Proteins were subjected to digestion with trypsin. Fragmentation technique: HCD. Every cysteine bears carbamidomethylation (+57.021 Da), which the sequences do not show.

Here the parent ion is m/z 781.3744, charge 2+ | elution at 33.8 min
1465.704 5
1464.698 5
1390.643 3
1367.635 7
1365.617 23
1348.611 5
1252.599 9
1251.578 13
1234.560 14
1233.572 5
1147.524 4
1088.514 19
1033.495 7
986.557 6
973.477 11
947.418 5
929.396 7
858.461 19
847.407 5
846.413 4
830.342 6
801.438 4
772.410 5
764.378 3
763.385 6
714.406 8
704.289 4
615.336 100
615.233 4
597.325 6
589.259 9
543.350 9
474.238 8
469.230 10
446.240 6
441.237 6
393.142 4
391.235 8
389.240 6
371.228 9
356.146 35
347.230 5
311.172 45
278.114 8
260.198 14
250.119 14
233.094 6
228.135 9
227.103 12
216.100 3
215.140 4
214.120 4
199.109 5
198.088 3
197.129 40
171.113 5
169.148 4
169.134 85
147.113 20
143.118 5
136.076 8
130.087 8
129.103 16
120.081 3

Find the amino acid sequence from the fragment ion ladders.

A precursor at m/z 781.3744 with charge 2+ means a neutral mass of 1560.734 Da.

Reading from the C-terminal end, the y series starts at water plus a proton (19.018):
y1 147.113: +128.095 = K
y2 260.198: +113.085 = L/I
y3 389.240: +129.042 = E
y5 615.336: +226.096 = a gap (could be E + P, in either order)
y6 714.406: +99.070 = V
y7 801.438: +87.032 = S
y8 858.461: +57.023 = G
y9 973.477: +115.016 = D
y10 1088.514: +115.037 = D
y11 1251.578: +163.064 = Y
y12 1365.617: +114.039 = N
y13 1464.698: +99.081 = V
The whole peptide (MH+) lies 97.04 above the last y ion, matching P

b ions: N-terminus first, starting mass one proton (1.007):
b2 197.129: +196.122 = a gap (could be P + V, in either order)
b3 311.172: +114.043 = N
b4 474.238: +163.066 = Y
b5 589.259: +115.021 = D
b6 704.289: +115.030 = D
b ion 947.418: +243.129 = a gap (could be D + K, or R + S, in either order)

Together the steps give PVNYDDGSV[gap 226.096]ELK, with each open stretch written as its mass. Each L may be isoleucine.

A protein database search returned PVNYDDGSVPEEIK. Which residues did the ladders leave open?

PE accounts for the 226.096 gap (calc. 226.095).
Total: 1560.731 Da calculated, 1560.734 Da from the precursor.

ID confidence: high, 99%
Ions assigned: y1-H2O+ 129.103; y1-NH3+ 130.087; Imm-Y 136.076; y1+ 147.113; a2+ 169.134; b2+ 197.129; int. PE-CO 199.109; int. VN 214.120; int. PE 227.103; int. NY-CO 250.119; y2+ 260.198; int. NY 278.114; b3+ 311.172; int. PEE 356.146; y3-H2O+ 371.228; y3+ 389.240; int. NYD 393.142; a4+ 446.240; int. PEEI 469.230; b4+ 474.238; b5+ 589.259; y5-H2O+ 597.325; y5+ 615.336; b6+ 704.289; y6+ 714.406; y7+ 801.438; b8-H2O+ 830.342; y8+ 858.461; b9-H2O+ 929.396; b9+ 947.418; y9+ 973.477; y10+ 1088.514; y11-H2O+ 1233.572; y11-NH3+ 1234.560; y11+ 1251.578; y12+ 1365.617; y13+ 1464.698; y13+ isotope 1465.704